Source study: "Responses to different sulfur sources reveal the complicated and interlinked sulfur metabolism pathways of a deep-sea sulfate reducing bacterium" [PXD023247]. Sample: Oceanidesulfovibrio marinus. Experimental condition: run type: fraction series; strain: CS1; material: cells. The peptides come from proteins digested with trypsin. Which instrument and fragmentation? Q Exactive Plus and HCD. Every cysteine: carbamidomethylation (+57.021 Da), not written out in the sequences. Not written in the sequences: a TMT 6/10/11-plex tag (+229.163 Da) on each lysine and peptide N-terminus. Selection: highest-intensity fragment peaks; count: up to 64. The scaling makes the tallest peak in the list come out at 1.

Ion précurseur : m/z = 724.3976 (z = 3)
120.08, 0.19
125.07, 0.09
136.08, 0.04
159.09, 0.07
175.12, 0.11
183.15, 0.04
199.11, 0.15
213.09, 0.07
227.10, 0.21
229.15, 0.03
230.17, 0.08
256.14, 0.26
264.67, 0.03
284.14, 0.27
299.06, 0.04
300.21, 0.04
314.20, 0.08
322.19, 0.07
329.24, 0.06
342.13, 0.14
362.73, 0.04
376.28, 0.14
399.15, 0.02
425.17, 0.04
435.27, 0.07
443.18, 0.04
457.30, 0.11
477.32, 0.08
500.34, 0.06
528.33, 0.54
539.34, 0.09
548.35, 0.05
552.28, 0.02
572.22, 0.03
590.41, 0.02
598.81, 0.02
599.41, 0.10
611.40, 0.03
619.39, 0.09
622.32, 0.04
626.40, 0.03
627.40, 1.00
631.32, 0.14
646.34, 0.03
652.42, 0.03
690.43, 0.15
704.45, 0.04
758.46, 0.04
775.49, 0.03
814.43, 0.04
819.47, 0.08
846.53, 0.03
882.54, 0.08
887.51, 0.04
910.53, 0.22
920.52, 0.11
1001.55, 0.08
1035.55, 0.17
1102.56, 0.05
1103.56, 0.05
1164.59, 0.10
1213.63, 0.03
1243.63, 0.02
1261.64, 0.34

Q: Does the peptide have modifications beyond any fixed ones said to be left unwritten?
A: No modifications to list.

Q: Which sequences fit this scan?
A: VQAVPWPEDTEAALLFR
Estimated probability: 0.99

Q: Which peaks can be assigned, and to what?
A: [(175.12, "y1 +R"), (322.19, "y2 +F"), (435.27, "y3 +L"), (548.35, "y4 +L"), (619.39, "y5 +A"), (690.43, "y6 +A"), (819.47, "y7 +E"), (920.52, "y8 +T"), (1035.55, "y9 +D"), (1164.59, "y10 +E"), (1261.64, "y11 +P"), (631.32, "y11(2+)"), (329.24, "b1 +V"), (457.30, "b2 +Q"), (528.33, "b3 +A"), (627.40, "b4 +V"), (910.53, "b6 +PW"), (1243.63, "y11-H2O"), (622.32, "y11-H2O(2+)"), (500.34, "a3"), (599.41, "a4"), (882.54, "a6"), (199.11, "int(PE-CO)"), (227.10, "int(PE)"), (256.14, "int(PW-CO)"), (284.14, "int(PW)"), (342.13, "int(PED)"), (443.18, "int(PEDT)"), (572.22, "int(PEDTE)"), (120.08, "F immonium"), (159.09, "W immonium"), (230.17, "cleaved tag")]

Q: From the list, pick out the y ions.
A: y1, y2, y3, y4, y5, y6, y7, y8, y9, y10 and y11.

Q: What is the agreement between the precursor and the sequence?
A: The m/z calculates to 724.3948, so the error is +3.9 ppm.

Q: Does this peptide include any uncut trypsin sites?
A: Missed sites: 0.

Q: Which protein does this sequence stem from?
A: FAD-binding protein (DQK91_00165, A0A6P1ZKQ7), residues 271 to 287.